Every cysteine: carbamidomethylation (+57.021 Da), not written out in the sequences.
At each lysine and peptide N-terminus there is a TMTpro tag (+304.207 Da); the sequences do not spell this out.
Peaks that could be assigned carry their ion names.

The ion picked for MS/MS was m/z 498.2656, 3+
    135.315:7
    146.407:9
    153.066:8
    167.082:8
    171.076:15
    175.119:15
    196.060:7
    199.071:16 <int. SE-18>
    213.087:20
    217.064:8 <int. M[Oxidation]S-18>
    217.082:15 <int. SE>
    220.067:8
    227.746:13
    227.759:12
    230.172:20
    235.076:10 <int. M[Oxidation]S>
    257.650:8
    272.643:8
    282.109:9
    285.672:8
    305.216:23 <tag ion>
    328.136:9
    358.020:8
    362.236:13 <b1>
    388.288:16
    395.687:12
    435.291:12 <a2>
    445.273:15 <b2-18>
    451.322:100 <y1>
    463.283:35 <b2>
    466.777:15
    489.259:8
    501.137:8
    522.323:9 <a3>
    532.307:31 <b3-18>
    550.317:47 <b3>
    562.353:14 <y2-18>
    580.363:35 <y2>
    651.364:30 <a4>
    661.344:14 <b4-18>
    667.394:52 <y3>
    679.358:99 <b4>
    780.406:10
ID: GTSEM[Oxidation]SEK
Confidence: 99%
PTMs: oxidation on M5
Molecular formula: C49[13C]14H107N11[15N]4O23S
Precursor error: +0.9 ppm
Matched intensity: 69%
Bond coverage: 7 of 7
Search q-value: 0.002
Protein match: DNA mismatch repair protein Mlh1 (MLH1, P40692)
Taxon: Homo sapiens
Order not fixed by the main ion series: none

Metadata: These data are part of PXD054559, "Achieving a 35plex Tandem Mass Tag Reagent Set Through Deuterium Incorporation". Origin (species): Homo sapiens. Conditions of this sample: material: cells. Digest: trypsin. The fragmentation method was HCD.